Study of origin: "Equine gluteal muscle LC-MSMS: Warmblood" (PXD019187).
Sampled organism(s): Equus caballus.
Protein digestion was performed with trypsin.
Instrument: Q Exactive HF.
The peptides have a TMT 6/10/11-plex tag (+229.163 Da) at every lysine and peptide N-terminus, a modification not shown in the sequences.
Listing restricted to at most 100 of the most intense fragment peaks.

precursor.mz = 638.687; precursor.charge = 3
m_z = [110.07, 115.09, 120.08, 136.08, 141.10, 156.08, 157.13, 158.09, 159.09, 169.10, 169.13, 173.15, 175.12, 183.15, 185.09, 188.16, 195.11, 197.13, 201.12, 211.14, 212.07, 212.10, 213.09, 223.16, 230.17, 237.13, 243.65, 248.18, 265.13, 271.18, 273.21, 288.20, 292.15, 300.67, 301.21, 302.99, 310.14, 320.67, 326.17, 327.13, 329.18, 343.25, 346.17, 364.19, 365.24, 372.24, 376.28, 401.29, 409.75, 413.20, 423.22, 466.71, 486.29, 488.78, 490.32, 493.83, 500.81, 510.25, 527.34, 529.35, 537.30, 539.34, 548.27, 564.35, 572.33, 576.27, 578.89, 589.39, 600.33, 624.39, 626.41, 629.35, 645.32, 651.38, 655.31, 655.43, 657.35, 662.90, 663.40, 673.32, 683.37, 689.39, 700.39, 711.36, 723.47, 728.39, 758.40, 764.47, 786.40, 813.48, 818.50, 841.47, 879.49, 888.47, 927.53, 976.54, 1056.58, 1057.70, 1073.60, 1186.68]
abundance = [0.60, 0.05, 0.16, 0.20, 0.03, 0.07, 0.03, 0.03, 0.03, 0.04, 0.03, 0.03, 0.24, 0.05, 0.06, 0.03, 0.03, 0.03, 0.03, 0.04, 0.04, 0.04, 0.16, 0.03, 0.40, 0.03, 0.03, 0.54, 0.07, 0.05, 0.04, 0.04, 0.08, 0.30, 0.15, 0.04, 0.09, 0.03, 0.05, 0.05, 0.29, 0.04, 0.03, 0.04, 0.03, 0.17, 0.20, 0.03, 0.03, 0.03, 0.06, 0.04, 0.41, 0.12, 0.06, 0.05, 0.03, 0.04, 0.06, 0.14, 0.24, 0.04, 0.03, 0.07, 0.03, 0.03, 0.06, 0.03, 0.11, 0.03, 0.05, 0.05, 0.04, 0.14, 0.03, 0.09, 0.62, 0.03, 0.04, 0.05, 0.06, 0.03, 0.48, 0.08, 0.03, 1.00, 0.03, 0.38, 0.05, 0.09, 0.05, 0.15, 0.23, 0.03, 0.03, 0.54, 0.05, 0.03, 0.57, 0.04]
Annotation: y1 +R 175.12 | y2 +I 288.20 | y3 +I 401.29 | y4 +Y 564.35 | y5 +S 651.38 | y6 +L 764.47 | y7 +D 879.49 | y8 +P 976.54 | y8^2+ 488.78 | y9 +P 1073.60 | y9^2+ 537.30 | y10 +L 1186.68 | b1 +A 301.21 | b2 +A 372.24 | b3 +N 486.29 | b4 +N 600.33 | b5 +G 657.35 | b6 +A 728.39 | b7 +L 841.47 | y1-NH3 158.09 | y2-NH3 271.18 | y9-NH3 1056.58 | b6-NH3 711.36 | a1 273.21 | a4 572.33 | a5 629.35 | a6 700.39 | a7 813.48 | internal LP-CO 183.15 | internal PD-CO 185.09 | internal PP 195.11 | internal LS 201.12 | internal LP 211.14 | internal PD 213.09 | internal PPD 310.14 | internal PDL 326.17 | internal LSY-H2O 346.17 | internal LSY 364.19 | internal PDLS 413.20 | internal LPPD 423.22 | internal PPDLS 510.25 | internal PDLSY 576.27 | internal PPDLSY 673.32 | imm(Y) 136.08 | tag ion 230.17
Hits:
  AANNGALPPDLSYIIR 99%
Formula: C83[13C]4H141N22[15N]O25; Theoretical neutral mass: 1913.0574 Da; Matched intensity: 64%; Backbone bonds with an ion: 15 of 15; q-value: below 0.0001; Protein match: Cytochrome c1, heme protein, mitochondrial (CYC1, A0A9L0R7C9); Protein positions: 243-258; Order not fixed by the main ion series: none